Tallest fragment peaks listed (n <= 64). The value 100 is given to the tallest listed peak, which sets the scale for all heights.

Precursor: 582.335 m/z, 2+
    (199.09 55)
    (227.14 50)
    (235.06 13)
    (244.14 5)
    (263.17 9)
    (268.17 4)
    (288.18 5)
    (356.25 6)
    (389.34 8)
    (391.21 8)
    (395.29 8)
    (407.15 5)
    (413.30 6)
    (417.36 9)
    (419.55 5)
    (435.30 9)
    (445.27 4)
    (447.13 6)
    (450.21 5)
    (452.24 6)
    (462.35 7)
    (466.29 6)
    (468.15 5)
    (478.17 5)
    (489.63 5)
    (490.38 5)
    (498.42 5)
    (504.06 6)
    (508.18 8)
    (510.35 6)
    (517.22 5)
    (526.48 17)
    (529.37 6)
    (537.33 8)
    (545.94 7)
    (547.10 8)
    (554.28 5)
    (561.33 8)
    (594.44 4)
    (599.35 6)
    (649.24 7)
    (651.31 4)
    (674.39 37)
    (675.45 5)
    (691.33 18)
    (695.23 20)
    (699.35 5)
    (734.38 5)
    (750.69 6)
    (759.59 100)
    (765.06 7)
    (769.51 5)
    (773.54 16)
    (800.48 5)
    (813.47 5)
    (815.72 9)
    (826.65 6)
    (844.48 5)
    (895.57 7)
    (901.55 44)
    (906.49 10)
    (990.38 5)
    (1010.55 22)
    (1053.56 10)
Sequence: YVGAVLSWLR [0.99]
Mods: none; Elemental formula: C56H86N14O13; Calculated monoisotopic mass: 1162.6499 Da; Intensity explained: 22%; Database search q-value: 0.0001; Measured neutral mass: 1162.655 Da; Order not shown by the fragments: Y1-V2, S7-W8, L9-R10
Identified fragments: 288.18 -> y2 | 561.33 -> y4 | 674.39 -> y5 | 773.54 -> y6 | 844.48 -> y7 | 901.55 -> y8 | 263.17 -> b2 | 391.21 -> b4 | 490.38 -> b5 | 235.06 -> a2 | 675.45 -> y5 isotope

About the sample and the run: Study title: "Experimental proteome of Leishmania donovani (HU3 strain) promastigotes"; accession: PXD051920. The sample under study is from Leishmania donovani. Experimental condition: strain: HU3; material: promastigote cells; time: mid-logarithmic growth phase; medium: RPMI with 10% fetal bovine serum and hemin. Protein digestion was performed with trypsin. MS instrument: LTQ Orbitrap Velos. Fragment tolerance: 0.5 m/z.